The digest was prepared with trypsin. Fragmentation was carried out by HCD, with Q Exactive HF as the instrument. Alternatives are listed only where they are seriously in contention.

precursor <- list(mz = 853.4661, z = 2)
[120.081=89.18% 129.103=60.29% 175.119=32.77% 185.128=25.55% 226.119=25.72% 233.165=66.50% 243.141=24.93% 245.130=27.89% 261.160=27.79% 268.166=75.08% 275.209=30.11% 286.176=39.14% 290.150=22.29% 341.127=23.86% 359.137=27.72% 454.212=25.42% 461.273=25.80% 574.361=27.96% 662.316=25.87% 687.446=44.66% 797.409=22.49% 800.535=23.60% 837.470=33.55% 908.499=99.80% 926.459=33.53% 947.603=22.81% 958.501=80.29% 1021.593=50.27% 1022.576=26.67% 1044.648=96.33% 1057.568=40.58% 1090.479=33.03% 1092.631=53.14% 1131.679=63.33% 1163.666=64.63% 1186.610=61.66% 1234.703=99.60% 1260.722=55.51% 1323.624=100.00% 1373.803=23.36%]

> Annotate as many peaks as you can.
175.119 -> y1, 837.470 -> y8, 908.499 -> y9, 1021.593 -> y10, 1092.631 -> y11, 1163.666 -> y12, 1234.703 -> y13, 359.137 -> b3, 341.127 -> b3-18, 454.212 -> b4-18

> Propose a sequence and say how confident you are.
C[Propionamide]PSIAAAIAAVNALHGR, probability 0.99

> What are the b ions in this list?
b3.

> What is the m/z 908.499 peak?
That's y9 at m/z 908.499, in other words the last 9 residues (AAVNALHGR), charge 1+.

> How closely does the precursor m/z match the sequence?
Calculated m/z 853.4620 implies an error of +4.9 ppm.